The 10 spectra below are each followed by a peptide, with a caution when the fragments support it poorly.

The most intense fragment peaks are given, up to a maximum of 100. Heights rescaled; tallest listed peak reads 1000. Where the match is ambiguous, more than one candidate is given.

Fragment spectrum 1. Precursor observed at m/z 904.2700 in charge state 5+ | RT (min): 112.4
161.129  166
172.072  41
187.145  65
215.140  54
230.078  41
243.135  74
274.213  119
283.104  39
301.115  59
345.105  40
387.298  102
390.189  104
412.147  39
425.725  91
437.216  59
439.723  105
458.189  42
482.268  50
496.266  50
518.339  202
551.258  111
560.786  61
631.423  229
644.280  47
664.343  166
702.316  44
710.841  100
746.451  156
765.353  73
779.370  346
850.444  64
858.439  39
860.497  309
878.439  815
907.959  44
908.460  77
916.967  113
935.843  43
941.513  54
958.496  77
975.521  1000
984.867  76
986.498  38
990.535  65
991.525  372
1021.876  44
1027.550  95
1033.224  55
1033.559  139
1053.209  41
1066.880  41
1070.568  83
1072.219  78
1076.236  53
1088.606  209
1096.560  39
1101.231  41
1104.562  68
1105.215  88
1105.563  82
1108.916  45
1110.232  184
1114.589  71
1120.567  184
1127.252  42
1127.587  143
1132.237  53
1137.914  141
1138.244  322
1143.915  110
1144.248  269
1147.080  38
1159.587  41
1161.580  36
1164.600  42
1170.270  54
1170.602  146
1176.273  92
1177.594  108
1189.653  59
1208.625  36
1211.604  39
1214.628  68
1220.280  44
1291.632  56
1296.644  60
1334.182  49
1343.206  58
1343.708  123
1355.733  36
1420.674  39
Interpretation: unidentified

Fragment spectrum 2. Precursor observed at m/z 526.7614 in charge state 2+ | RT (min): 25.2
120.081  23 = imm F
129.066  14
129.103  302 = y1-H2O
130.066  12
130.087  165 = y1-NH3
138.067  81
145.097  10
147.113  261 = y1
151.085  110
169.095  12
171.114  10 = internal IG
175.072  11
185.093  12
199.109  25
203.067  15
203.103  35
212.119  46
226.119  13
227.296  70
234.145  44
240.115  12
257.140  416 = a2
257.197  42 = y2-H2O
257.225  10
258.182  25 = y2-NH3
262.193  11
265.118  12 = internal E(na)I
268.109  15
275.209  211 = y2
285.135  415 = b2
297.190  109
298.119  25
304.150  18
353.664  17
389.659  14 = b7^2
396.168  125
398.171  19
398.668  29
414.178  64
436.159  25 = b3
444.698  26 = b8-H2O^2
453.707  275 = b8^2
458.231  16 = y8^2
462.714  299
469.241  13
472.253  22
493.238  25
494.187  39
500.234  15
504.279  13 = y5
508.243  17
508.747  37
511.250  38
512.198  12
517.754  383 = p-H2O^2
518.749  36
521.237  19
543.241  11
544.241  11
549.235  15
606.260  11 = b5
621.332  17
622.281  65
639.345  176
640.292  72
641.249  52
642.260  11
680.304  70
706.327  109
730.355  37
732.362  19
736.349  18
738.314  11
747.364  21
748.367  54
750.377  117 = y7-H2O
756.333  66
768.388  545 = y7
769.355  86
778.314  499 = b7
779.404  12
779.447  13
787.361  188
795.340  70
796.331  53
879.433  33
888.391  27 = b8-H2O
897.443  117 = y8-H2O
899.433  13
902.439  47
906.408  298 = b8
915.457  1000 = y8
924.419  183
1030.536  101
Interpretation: HFEIGGDKK plus a sodium ion in place of a proton (+21.982 Da), site not determined [strong]
Protein: Large ribosomal subunit protein eL42z/eL42y (RPL36AA, O23290)

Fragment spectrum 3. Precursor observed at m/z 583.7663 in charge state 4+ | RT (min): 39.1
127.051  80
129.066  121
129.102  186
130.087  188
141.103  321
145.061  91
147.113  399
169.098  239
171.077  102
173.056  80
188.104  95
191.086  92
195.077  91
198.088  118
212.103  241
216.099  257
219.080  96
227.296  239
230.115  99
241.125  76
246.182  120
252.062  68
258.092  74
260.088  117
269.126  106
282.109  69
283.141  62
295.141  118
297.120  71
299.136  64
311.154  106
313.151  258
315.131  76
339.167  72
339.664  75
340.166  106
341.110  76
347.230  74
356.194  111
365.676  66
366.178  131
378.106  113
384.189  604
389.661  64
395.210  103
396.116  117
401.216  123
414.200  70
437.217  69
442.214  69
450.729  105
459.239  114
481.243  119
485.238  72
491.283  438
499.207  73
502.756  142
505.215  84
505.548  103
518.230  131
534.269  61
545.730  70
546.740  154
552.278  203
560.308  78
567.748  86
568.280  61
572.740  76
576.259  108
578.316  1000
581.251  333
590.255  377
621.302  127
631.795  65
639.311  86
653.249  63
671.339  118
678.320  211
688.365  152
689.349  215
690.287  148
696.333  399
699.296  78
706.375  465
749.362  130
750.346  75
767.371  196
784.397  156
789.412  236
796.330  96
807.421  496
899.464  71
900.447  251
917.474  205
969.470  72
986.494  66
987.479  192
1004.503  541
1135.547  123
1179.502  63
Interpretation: none found

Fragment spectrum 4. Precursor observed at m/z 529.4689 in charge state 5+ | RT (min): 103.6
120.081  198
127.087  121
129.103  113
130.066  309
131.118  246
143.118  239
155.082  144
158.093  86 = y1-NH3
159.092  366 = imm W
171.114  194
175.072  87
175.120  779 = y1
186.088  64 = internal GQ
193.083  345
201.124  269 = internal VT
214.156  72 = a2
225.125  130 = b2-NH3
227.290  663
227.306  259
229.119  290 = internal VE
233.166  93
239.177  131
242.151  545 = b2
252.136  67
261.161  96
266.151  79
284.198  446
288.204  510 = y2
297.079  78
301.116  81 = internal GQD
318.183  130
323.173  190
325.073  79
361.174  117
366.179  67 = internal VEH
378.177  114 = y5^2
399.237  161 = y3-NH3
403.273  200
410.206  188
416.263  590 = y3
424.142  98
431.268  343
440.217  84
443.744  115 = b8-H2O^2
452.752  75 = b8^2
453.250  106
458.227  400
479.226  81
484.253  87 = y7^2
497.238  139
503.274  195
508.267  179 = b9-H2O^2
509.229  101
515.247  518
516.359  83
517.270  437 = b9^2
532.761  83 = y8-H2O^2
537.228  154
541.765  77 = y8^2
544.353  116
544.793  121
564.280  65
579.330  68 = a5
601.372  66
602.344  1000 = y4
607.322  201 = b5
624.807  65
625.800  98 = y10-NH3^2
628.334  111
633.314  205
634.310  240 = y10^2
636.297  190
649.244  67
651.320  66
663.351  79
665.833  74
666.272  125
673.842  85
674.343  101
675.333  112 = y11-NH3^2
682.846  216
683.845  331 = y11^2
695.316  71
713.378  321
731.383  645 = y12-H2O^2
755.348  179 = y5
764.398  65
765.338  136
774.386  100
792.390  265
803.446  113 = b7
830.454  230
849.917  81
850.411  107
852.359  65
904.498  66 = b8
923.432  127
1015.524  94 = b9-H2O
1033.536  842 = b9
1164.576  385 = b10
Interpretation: LQVEHPVTEMIVGQDLVEWQIR plus an aluminium ion in place of three protons (+23.958 Da), site not determined [strong]

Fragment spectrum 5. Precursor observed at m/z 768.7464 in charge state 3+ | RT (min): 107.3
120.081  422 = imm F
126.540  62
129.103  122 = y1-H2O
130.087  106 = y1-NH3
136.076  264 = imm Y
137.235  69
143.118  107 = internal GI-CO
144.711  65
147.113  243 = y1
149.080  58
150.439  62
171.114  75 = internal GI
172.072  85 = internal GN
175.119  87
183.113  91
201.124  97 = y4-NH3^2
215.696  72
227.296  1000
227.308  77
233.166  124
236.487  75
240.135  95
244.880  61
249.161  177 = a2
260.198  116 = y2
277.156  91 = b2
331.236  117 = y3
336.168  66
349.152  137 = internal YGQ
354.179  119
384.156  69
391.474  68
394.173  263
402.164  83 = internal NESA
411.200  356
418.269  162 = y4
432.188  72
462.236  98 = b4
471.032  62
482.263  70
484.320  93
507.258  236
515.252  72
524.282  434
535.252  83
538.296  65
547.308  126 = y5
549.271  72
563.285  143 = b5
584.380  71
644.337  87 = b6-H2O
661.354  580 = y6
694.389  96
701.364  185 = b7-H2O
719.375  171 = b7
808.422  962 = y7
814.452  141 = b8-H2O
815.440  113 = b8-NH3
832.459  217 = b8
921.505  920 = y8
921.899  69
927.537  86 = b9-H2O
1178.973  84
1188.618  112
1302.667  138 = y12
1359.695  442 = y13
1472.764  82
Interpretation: IYGQTVGIIGNN(-nh3)GILFNESALK [weak]; alternatively IYGQTVGIIGN(-nh3)NGILFNESALK [very weak]
Too few site-determining ions to place the modification firmly.

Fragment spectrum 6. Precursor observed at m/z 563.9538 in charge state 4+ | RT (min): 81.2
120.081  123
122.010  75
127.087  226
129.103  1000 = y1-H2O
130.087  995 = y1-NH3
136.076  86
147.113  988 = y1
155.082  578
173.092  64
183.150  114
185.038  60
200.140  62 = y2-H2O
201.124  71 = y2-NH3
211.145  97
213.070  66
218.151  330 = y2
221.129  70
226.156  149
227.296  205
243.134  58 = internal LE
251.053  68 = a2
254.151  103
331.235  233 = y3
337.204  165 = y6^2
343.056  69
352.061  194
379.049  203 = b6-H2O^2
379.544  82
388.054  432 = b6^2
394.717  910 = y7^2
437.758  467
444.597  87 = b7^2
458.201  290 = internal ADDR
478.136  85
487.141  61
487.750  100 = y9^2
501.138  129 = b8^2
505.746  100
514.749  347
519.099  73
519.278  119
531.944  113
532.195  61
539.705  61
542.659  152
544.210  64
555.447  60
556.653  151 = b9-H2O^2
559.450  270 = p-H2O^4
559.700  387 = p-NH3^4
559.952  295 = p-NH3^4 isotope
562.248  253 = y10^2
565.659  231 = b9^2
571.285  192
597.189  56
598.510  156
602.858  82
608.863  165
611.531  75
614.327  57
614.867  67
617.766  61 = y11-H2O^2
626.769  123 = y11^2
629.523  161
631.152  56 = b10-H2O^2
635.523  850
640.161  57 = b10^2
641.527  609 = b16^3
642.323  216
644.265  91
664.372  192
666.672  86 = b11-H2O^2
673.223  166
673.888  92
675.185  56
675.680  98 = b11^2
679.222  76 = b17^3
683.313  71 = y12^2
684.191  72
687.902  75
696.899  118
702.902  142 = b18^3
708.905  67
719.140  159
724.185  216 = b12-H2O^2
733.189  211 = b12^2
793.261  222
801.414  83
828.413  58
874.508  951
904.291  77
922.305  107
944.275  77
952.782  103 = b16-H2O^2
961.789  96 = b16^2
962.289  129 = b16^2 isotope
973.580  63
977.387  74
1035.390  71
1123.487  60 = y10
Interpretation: EC(mmts)C(mmts)HGDLLEC(mmts)ADDRADLAK with a potassium ion in place of a proton (+37.956 Da); the site is not settled [strong]

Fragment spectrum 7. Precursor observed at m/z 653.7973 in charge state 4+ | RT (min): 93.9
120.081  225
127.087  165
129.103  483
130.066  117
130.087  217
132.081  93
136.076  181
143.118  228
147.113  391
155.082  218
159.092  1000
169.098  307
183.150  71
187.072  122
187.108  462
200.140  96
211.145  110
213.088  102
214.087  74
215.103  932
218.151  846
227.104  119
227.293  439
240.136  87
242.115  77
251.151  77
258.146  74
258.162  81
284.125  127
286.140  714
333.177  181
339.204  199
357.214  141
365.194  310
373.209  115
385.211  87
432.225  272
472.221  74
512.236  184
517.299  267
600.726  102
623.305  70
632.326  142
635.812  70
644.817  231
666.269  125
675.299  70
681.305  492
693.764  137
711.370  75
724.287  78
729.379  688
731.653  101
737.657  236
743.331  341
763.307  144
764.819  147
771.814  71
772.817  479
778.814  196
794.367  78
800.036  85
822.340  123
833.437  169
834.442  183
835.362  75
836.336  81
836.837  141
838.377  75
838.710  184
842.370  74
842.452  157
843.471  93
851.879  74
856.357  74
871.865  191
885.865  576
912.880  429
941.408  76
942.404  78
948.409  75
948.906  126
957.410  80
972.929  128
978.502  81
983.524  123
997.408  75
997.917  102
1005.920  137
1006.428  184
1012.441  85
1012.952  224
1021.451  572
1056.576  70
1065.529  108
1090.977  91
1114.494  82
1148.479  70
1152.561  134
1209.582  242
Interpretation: no confident match

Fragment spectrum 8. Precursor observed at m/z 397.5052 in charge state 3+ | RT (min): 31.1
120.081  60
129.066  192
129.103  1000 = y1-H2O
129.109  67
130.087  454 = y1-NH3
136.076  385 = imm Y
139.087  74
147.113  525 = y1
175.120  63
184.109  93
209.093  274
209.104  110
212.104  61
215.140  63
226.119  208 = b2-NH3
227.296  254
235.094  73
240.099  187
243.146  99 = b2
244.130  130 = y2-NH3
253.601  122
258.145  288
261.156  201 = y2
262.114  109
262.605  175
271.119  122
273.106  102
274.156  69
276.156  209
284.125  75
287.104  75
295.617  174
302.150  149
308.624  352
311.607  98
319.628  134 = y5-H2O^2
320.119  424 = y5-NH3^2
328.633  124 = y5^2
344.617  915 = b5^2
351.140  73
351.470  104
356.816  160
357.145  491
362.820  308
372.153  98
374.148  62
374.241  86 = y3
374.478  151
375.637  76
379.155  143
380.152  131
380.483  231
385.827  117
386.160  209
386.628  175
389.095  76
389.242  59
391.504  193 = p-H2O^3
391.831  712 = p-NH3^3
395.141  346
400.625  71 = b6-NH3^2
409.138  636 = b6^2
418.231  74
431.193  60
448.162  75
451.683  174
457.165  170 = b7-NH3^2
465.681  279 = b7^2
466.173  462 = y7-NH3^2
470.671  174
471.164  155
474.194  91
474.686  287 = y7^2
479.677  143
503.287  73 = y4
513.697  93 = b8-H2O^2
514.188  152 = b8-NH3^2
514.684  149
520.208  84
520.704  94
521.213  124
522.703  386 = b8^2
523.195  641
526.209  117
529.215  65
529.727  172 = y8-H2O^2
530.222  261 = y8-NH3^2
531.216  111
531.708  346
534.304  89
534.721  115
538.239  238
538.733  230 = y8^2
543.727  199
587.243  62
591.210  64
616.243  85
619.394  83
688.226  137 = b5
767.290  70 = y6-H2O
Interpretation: NKYEDEINK and a calcium ion in place of two protons (+37.947 Da), position not fixed by the fragments [strong]

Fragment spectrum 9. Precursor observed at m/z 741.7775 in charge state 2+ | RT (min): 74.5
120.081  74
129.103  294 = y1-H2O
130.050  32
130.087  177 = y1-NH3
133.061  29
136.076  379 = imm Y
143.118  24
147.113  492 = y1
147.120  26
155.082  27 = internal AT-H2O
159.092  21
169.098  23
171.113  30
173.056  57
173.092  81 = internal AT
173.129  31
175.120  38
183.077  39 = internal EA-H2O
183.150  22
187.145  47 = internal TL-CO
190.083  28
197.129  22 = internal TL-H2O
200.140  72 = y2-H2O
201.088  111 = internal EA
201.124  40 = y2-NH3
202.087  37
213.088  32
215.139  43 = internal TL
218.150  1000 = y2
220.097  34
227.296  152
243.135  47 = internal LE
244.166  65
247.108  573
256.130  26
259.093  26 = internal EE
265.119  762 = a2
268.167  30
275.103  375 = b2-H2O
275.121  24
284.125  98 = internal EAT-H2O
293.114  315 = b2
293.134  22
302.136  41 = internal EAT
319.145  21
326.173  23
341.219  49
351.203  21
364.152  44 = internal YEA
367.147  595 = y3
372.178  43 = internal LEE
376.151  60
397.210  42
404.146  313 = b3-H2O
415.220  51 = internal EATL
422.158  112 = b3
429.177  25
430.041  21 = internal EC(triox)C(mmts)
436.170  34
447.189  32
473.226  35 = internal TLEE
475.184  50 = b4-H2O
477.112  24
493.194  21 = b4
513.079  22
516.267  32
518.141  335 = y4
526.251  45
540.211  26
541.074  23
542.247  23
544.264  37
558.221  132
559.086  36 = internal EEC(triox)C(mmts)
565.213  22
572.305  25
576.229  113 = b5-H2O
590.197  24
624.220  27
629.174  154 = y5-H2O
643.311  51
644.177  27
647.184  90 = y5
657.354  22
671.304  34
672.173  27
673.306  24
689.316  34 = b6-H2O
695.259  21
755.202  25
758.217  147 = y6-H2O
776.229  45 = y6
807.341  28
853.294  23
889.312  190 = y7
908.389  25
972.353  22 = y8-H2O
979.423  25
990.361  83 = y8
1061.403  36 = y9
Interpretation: EYEATLEEC(triox)C(mmts)AK [strong]
Calculated mass: 1481.5360 Da
Matched intensity: 74%
Protein: Albumin (ALB, P02769)
Order not shown by the fragments: E1-Y2

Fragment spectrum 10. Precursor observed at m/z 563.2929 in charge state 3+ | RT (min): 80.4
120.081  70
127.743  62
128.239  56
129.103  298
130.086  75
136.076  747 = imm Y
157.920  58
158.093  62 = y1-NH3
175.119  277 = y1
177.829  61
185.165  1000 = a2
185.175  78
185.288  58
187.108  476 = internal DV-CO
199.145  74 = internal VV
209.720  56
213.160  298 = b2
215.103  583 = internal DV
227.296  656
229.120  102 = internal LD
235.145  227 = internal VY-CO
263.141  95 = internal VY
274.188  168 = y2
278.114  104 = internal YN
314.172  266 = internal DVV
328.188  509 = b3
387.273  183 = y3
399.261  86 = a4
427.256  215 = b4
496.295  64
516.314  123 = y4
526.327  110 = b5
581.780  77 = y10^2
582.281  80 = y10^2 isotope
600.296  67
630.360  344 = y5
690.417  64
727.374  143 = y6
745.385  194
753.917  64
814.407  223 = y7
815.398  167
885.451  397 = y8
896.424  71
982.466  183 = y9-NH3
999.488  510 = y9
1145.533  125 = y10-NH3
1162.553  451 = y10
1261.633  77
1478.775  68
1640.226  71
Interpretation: VLDVVYNASN(-nh3)NELVR [moderate]

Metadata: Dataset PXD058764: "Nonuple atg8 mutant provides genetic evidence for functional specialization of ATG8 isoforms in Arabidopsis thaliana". The analysed material came from Arabidopsis thaliana. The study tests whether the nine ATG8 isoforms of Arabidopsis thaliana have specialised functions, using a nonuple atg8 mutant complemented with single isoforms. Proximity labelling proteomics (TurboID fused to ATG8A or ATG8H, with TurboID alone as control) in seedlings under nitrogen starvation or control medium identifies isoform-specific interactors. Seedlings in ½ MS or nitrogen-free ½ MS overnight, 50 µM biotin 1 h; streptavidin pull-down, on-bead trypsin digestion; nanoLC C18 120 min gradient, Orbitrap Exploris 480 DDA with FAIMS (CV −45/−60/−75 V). The sample: strain: Col-0; material: seedlings, 7-day-old; extract: streptavidin pull-down of biotinylated proteins, on-bead trypsin digest. The enzyme used for digestion was trypsin. Spectra were recorded on Orbitrap Exploris 480 using HCD fragmentation.